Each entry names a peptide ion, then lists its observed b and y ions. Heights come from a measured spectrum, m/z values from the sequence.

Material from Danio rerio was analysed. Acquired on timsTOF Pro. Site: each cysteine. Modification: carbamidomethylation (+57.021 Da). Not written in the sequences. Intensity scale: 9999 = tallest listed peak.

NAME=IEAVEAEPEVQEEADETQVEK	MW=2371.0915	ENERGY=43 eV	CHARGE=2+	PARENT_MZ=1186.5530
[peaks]
(1305.580 3034) y11
(1195.584 2142) b11
(1067.526 3034) b10
(1048.479 893) y9
(968.457 2232) b9
(919.437 982) y8
(848.400 4375) y7
(742.362 9999) b7
(733.373 5805) y6
(613.319 9106) b6
(604.330 1964) y5
(542.282 5180) b5
(503.282 5356) y4
(413.239 4643) b4
(375.224 3393) y3
(314.171 4643) b3

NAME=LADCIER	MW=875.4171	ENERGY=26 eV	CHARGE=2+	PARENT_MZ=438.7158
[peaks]
(763.340 6884) y6
(692.303 9999) y5
(577.276 9091) y4
(460.186 3635) b4
(417.246 5844) y3
(304.162 6884) y2
(300.155 8183) b3

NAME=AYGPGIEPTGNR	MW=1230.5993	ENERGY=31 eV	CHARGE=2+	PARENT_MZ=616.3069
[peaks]
(997.506 5522) y10
(940.485 3427) y9
(843.432 2285) y8
(786.410 3903) y7
(785.383 952) b8
(673.326 8568) y6
(559.287 3142) b6
(544.284 9999) y5
(447.231 3523) y4
(446.203 3713) b5
(346.183 1047) y3
(292.129 3523) b3
(235.108 4284) b2

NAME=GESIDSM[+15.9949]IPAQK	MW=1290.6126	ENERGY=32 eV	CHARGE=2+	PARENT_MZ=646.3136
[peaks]
(1105.556 2651) y10
(1018.524 4819) y9
(905.440 6865) y8
(849.366 6625) b8
(790.413 3613) y7
(736.282 2651) b7
(703.381 2771) y6
(556.345 2409) y5
(502.214 4699) b5
(443.261 9999) y4
(346.208 2409) y3
(275.171 6142) y2
(274.103 4577) b3
(187.071 7953) b2

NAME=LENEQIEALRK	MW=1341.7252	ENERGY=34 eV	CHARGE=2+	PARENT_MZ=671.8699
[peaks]
(1229.648 1723) y10
(1196.627 542) b10
(1100.606 1921) y9
(986.563 1970) y8
(927.442 1921) b8
(857.520 4777) y7
(856.405 591) b7
(729.462 6205) y6
(727.362 1970) b6
(616.378 9999) y5
(614.278 2710) b5
(487.335 3203) y4
(486.219 5517) b4
(416.298 3596) y3
(357.177 2168) b3
(303.214 2610) y2
(243.134 591) b2

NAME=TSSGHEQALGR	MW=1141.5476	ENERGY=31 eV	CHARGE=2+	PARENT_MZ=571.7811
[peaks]
(1041.507 5654) y10
(954.475 2541) y9
(867.443 4179) y8
(810.422 3852) y7
(798.338 1803) b8
(727.301 3361) b7
(673.363 9999) y6
(599.242 3606) b6
(544.320 4426) y5
(470.199 3278) b5
(416.262 7538) y4
(345.224 1885) y3
(232.140 1639) y2

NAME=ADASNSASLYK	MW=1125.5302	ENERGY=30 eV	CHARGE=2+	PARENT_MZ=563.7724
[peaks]
(1055.500 1765) y10
(940.473 3203) y9
(869.436 4707) y8
(817.369 5688) b9
(782.404 9999) y7
(668.361 3203) y6
(581.329 3005) y5
(546.215 2353) b6
(510.292 2744) y4
(423.260 2026) y3
(345.140 2942) b4
(310.176 5161) y2
(258.108 3530) b3

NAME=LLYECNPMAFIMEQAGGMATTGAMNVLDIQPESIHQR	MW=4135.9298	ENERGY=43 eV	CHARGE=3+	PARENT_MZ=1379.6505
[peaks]
(1393.157 2534) y26++
(1327.637 4267) y25++
(1199.086 1333) y23++
(1041.026 3999) y19++
(1005.507 5331) y18++
(994.506 1866) y8
(954.983 5468) y17++
(904.460 5732) y16++
(890.408 2800) b7
(866.448 1466) y7
(793.355 3066) b6
(679.312 5068) b5
(611.812 3466) y10++
(553.320 1200) y4
(519.281 1200) b4
(440.236 6000) y3
(390.239 9999) b3
(303.178 9867) y2

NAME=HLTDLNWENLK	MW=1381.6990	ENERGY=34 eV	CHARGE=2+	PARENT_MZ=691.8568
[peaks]
(1245.647 1960) y10
(1236.601 8236) b10
(1132.563 1960) y9
(1123.517 1765) b9
(1031.516 4707) y8
(1009.474 1765) b8
(916.489 4707) y7
(880.431 7255) b7
(803.405 9213) y6
(694.352 3530) b6
(689.362 1960) y5
(580.309 5688) b5
(503.282 1960) y4
(467.225 9413) b4
(374.240 9999) y3
(260.197 4118) y2
(251.150 8627) b2

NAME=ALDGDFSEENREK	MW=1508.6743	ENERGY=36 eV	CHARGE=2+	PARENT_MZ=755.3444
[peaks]
(1325.560 5942) y11
(1210.533 3774) y10
(1153.512 1037) y9
(1038.485 4057) y8
(964.389 1792) b9
(891.417 1981) y7
(835.347 2170) b8
(804.385 3396) y6
(706.304 1887) b7
(675.342 9906) y5
(619.272 1981) b6
(546.299 5473) y4
(472.204 9999) b5
(432.257 3020) y3
(357.177 3962) b4
(300.155 2452) b3
(276.155 5283) y2

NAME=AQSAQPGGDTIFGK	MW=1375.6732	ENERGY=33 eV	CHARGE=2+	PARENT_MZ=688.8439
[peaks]
(1177.585 3964) y12
(1090.553 810) y11
(1026.485 2342) b11
(1019.516 810) y10
(891.457 9999) y9
(794.404 901) y8
(737.383 2252) y7
(697.326 991) b8
(680.361 810) y6
(583.283 3603) b6
(565.334 1982) y5
(486.231 8559) b5
(464.287 3064) y4
(358.172 4323) b4
(351.203 2162) y3
(287.135 4865) b3